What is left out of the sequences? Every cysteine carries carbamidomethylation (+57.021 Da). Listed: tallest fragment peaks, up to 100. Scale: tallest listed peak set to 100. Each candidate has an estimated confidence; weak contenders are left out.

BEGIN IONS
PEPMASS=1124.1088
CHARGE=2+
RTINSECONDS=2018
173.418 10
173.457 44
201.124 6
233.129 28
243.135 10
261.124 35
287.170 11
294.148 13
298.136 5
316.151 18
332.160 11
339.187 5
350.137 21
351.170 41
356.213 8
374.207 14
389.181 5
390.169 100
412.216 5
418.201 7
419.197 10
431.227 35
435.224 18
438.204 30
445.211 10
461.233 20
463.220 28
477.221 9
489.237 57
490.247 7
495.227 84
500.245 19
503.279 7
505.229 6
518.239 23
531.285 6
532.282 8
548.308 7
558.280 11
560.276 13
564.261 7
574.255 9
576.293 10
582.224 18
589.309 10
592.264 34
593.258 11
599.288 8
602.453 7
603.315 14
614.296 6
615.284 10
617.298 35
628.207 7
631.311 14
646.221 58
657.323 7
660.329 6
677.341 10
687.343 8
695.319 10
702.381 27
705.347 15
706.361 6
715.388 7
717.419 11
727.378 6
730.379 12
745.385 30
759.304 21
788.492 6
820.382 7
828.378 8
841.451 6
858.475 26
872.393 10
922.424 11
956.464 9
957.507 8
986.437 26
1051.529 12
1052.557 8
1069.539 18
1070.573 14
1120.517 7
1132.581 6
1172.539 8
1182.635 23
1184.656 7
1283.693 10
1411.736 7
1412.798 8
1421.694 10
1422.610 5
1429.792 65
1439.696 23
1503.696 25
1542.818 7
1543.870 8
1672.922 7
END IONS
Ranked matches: {"ISDFIEIPSINTEADKLITK": "very likely"}
Mods: none
Calculated monoisotopic mass: 2246.2046 Da
Error: -0.7 ppm
Backbone bonds with an ion: 6 of 19
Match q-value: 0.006
From protein: ABC transporter, solute-binding protein (potD, D5RAM6)
Protein's organism: Fusobacterium nucleatum
Fragment ions:
ion	m/z
y7	788.492
y13	1429.792
b2	201.124
b3	316.151
b4	463.220
b6	705.347
b4-H2O	445.211
a4	435.224

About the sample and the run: Organism: Fusobacterium nucleatum subsp. nucleatum ATCC 23726. The sample: strain: ATCC 23726. Digestion enzyme: trypsin. Which instrument and fragmentation? Orbitrap Fusion and HCD.